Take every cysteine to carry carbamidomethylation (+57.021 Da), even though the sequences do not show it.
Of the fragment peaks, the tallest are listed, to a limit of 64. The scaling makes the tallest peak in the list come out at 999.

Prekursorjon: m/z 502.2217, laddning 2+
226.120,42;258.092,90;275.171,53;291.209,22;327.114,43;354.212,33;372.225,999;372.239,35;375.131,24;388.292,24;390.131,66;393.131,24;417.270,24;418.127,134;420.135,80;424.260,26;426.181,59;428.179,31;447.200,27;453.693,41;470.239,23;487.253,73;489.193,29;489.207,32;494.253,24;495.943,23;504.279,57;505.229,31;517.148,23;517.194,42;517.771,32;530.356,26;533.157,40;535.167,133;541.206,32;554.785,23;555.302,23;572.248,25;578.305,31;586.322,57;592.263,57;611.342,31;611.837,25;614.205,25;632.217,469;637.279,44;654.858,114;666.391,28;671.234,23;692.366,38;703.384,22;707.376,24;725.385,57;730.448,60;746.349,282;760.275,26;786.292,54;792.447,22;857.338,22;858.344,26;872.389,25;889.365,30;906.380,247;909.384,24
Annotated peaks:
275.171 y3
372.225 y4
487.253 y5
586.322 y6
746.349 y7
906.380 y8
453.693 y8++
258.092 b2
418.127 b3
517.194 b4
632.217 b5
786.292 b7
857.338 b8
354.212 y4-H2O
889.365 y8-NH3
614.205 b5-H2O
390.131 a3
489.193 a4
226.120 int(PGA)
420.135 int(CCV)
535.167 int(CCVD)
Best match: PCCVDPGAK (0.99)
Chemical formula: C40H66N12O14S2
Error: +2.5 ppm
Share of listed intensity explained: 68%
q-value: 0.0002
Observed mass: 1002.429 Da
Order taken from the database: none

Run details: The sample was taken from Adineta vaga. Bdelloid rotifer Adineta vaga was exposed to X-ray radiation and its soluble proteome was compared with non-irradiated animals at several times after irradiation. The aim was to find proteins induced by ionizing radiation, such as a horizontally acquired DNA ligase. Recorded for this sample: material: whole animal soluble protein extract. Protease: trypsin. Acquired on timsTOF Pro.